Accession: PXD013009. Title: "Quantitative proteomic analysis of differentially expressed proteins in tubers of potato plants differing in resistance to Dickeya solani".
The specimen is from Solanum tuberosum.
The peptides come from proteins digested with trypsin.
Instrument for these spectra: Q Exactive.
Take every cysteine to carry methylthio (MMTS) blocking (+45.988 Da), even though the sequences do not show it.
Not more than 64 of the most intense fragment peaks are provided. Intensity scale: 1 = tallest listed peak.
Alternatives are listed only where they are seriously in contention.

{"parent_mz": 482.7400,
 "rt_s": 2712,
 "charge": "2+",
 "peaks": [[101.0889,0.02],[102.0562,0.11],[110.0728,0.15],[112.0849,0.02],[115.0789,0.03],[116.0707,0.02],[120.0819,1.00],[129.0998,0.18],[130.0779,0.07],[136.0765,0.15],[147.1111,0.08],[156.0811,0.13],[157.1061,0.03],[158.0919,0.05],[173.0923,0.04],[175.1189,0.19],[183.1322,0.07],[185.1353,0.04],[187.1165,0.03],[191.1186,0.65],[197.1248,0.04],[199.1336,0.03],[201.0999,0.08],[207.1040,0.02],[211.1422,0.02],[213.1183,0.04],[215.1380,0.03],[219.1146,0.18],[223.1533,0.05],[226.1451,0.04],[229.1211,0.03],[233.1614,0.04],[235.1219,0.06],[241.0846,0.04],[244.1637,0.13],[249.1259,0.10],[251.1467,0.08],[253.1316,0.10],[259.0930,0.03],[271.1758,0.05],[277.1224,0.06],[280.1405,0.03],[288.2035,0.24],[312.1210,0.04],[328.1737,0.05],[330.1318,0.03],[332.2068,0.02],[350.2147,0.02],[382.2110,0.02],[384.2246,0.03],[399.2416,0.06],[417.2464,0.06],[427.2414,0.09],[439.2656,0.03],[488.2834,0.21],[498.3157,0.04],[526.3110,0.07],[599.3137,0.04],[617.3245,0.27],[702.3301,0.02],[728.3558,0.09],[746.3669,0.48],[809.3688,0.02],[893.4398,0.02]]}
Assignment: AFEEAELR, 99%
Chemical formula: C42H65N11O15
Calculated mass: 963.4662 Da
Error: -0.7 ppm
Share of listed intensity explained: 62%
Stretches of unproven order: none
Peaks accounted for:
m/z 175.1189: y1
m/z 288.2035: y2
m/z 417.2464: y3
m/z 488.2834: y4
m/z 617.3245: y5
m/z 746.3669: y6
m/z 893.4398: y7
m/z 219.1146: b2
m/z 158.0919: y1-NH3
m/z 271.1758: y2-NH3
m/z 399.2416: y3-H2O
m/z 599.3137: y5-H2O
m/z 728.3558: y6-H2O
m/z 201.0999: b2-H2O
m/z 191.1186: a2
m/z 241.0846: int. EE-H2O
m/z 259.0930: int. EE
m/z 312.1210: int. EEA-H2O
m/z 330.1318: int. EEA
m/z 102.0562: immonium E
m/z 120.0819: immonium F